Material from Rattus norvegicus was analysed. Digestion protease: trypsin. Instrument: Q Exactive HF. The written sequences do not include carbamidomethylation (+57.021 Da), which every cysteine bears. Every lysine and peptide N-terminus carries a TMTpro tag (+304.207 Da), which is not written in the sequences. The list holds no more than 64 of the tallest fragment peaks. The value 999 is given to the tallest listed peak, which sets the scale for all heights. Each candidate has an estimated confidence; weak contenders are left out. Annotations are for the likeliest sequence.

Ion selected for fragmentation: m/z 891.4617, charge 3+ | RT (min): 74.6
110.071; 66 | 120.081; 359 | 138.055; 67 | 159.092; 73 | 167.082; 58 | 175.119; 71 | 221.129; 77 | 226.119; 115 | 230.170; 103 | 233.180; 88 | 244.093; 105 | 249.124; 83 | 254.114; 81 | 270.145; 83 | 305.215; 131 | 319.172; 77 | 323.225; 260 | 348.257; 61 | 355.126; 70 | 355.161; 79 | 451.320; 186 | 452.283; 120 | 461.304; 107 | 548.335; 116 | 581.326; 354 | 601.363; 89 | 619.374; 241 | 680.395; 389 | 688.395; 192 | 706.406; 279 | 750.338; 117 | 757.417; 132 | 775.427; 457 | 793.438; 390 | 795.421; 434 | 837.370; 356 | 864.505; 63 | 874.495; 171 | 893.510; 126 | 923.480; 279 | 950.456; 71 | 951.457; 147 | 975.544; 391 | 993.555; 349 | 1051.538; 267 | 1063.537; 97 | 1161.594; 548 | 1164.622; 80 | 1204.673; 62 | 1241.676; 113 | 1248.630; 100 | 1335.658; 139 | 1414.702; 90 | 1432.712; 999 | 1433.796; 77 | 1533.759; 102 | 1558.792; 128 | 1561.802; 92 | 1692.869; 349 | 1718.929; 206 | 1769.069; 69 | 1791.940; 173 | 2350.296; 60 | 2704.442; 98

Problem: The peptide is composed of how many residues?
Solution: Number of residues: 24.

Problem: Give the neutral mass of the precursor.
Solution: From (m/z − 1.00728) × 3 we get 2671.363 Da.

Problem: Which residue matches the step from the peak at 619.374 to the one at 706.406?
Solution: gap=87.032; residue=serine (S); residue mass=87.032

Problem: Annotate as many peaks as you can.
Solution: 175.119 y1 | 319.172 y3 | 750.338 y7 | 837.370 y8 | 950.456 y9 | 1063.537 y10 | 461.304 b2 | 548.335 b3 | 619.374 b4 | 706.406 b5 | 793.438 b6 | 993.555 b8 | 1241.676 b10 | 601.363 b4-H2O | 688.395 b5-H2O | 775.427 b6-H2O | 874.495 b7-H2O | 975.544 b8-H2O | 120.081 imm F | 305.215 tag ion

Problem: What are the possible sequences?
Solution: GVSASSVTFTPSSPLLSSSQEGSR
Estimated probability: 0.99